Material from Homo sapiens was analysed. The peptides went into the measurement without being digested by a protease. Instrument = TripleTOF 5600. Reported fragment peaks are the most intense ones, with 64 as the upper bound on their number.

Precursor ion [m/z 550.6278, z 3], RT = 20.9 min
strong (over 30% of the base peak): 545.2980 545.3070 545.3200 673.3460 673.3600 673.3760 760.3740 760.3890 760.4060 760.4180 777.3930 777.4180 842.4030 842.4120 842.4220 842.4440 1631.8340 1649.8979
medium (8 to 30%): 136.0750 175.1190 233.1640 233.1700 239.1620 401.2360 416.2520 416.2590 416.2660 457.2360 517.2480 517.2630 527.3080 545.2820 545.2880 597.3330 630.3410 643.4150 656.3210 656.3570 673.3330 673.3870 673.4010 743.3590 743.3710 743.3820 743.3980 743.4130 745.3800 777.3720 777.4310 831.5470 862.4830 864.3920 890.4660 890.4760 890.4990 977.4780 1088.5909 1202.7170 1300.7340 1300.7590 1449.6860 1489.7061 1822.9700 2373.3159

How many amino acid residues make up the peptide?
14 amino acid residues.

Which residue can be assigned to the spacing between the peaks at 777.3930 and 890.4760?
The gap amounts to 113.0830; the matching residue is leucine or isoleucine (L/I) at residue mass 113.0841.

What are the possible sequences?
LFKDLGCLSQEQLR - 0.99

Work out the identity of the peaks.
175.1190 = y1, 233.1640 = a2, 416.2590 = y3, 517.2630 = y9++, 545.3070 = y4, 656.3210 = y5-NH3, 673.3330 = b12-NH3++, 673.3600 = y5, 743.3710 = y6-NH3, 760.3740 = b7-NH3, 760.3890 = y6, 777.3930 = b7, 862.4830 = a8, 890.4760 = b8

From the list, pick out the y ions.
y1, y3, y4, y5, y6 and y9.

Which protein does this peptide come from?
C-C chemokine receptor type 7 (CCR7, P32248), residues 340 to 353.

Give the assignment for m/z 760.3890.
What appears at m/z 760.3890 is y6, namely the last 6 residues (SQEQLR), charge 1+.